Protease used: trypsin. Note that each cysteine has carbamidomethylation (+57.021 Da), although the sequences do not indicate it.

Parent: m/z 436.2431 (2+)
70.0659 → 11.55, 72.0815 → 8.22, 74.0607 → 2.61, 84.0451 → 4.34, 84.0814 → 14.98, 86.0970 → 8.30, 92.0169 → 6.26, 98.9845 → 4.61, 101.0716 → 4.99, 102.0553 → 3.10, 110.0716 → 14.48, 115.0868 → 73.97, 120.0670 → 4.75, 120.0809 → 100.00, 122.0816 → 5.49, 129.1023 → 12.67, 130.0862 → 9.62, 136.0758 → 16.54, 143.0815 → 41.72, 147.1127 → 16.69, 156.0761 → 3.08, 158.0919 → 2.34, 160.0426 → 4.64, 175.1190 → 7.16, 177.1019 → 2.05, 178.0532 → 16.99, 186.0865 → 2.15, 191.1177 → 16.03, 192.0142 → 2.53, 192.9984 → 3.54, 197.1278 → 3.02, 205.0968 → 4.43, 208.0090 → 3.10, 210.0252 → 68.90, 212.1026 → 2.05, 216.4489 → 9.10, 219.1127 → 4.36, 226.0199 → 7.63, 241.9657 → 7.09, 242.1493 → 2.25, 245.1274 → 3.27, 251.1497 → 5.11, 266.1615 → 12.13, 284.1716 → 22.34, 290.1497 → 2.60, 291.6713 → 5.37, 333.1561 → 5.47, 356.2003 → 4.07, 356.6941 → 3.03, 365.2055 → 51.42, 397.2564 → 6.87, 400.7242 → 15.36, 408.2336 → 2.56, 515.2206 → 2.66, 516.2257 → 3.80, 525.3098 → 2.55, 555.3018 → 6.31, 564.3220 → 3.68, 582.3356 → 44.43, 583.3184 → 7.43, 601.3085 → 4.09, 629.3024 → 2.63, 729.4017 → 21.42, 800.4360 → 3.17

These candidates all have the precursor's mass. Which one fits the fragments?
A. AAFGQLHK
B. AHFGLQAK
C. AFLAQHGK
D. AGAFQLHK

Final answer: A, AAFGQLHK. Totals of matched b and y ions: 12 for A, 3 for B, 4 for C and 6 for D.

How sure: 99%
Peak assignments: 147.1127 (y1); 284.1716 (y2); 397.2564 (y3); 525.3098 (y4); 582.3356 (y5); 291.6713 (y5^2+); 729.4017 (y6); 365.2055 (y6^2+); 800.4360 (y7); 400.7242 (y7^2+); 143.0815 (b2); 290.1497 (b3); 129.1023 (y1-18); 130.0862 (y1-17); 266.1615 (y2-18); 356.6941 (y6-17^2+); 115.0868 (a2); 158.0919 (internal GQ-28); 177.1019 (internal FG-28); 186.0865 (internal GQ); 191.1177 (internal AF-28); 205.0968 (internal FG); 219.1127 (internal AF); 242.1493 (internal QL); 251.1497 (internal LH); 333.1561 (internal FGQ); 84.0451 (immonium Q-17); 84.0814 (immonium K-17); 86.0970 (immonium L/I); 101.0716 (immonium Q); 110.0716 (immonium H); 120.0809 (immonium F)